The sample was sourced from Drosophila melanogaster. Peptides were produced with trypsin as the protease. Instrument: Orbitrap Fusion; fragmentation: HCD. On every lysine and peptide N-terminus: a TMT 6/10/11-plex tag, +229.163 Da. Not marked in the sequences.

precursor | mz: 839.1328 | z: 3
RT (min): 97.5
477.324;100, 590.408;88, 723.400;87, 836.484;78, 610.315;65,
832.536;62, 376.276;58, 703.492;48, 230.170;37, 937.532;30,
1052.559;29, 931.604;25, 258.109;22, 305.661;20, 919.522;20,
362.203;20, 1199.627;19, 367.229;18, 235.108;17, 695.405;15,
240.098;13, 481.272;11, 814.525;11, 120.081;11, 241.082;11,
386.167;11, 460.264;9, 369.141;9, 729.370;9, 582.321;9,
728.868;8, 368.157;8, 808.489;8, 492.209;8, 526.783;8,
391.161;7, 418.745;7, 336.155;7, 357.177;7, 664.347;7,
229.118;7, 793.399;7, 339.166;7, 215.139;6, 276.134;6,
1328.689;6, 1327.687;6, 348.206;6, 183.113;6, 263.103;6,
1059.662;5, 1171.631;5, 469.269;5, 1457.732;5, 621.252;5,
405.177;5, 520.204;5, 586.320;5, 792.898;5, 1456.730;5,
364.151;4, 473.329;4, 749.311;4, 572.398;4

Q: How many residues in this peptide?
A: Residue count: 17.

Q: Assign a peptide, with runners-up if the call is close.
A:
1. HNEIITDFQEQVEILTK - 0.99

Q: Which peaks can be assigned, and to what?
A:
y1	376.276
y2	477.324
y3	590.408
y4	703.492
y5	832.536
y6	931.604
y7	1059.662
b1	367.229
b2	481.272
b3	610.315
b3^2	305.661
b4	723.400
b4^2	362.203
b5	836.484
b5^2	418.745
b6	937.532
b6^2	469.269
b7	1052.559
b7^2	526.783
b8	1199.627
b9	1327.687
b9^2	664.347
b10	1456.730
b10^2	728.868
b11^2	792.898
y3-18	572.398
y5-18	814.525
b6-18	919.522
b6-18^2	460.264
a3	582.321
a4	695.405
a5	808.489
a8	1171.631
int(IT)	215.139
int(VE)	229.118
int(DF-28)	235.108
int(QE-18)	240.098
int(QE)	258.109
int(DF)	263.103
int(FQ)	276.134
int(NEI-18)	339.166
int(NEI)	357.177
int(TDF)	364.151
int(QEQ-18)	368.157
int(QEQ)	386.167
int(DFQ)	391.161
int(FQE)	405.177
int(TDFQ)	492.209
int(DFQE)	520.204
Imm-F	120.081
tag ion	230.170
b10^2 iso1	729.370
b11^2 iso1	793.399
b9 iso1	1328.689
b10 iso1	1457.732

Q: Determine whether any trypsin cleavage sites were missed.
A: Zero.

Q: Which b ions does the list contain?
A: b1, b2, b3, b4, b5, b6, b7, b8, b9, b10 and b11.